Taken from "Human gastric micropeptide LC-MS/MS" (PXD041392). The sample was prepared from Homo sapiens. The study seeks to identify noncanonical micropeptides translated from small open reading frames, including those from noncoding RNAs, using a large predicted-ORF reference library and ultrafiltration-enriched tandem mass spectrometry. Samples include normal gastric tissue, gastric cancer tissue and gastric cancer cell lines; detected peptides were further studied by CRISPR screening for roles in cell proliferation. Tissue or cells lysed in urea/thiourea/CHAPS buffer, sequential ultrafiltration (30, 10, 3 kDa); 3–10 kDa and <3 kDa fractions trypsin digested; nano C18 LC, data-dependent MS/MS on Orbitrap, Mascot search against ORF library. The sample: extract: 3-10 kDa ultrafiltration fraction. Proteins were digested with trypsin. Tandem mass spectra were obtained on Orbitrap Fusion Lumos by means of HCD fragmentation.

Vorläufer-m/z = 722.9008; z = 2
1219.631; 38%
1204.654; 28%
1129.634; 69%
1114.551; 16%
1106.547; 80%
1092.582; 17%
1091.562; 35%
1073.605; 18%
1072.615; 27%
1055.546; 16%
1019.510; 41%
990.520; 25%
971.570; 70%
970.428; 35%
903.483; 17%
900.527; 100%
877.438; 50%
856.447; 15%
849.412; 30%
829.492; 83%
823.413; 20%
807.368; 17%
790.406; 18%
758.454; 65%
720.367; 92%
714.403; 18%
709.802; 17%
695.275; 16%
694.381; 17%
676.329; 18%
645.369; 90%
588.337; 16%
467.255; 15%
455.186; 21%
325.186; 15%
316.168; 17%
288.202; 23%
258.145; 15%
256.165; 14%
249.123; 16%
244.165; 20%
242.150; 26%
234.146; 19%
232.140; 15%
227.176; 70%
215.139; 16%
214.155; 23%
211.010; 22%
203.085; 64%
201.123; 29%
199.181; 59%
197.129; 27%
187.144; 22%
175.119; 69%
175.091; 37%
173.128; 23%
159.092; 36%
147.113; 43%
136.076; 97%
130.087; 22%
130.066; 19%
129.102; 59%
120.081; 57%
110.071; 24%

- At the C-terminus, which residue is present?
  R, that is, arginine.

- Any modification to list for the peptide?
  No, there is none to report.

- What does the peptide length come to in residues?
  Number of residues: 15.

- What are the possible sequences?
  MALGTAAALGSNVIR (confident)

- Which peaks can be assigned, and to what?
  - a2, 175.091
- y1, 175.119
- b2, 203.085
- internal ALG, 242.150
- internal AAL, 256.165
- internal LGS, 258.145
- y2, 288.202
- b3, 316.168
- y6, 645.369
- y7, 758.454
- y8, 829.492
- y9, 900.527
- y10, 971.570
- y11, 1072.615
- y12, 1129.634

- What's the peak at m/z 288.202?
  The peak at m/z 288.202 comes from y2, that is, the last 2 residues (IR), charge 1+.

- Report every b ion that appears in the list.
  b2 and b3.

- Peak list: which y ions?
  y1, y2, y6, y7, y8, y9, y10, y11 and y12.

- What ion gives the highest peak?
  At m/z 900.527: y9, corresponding to the last 9 residues (AALGSNVIR), charge 1+.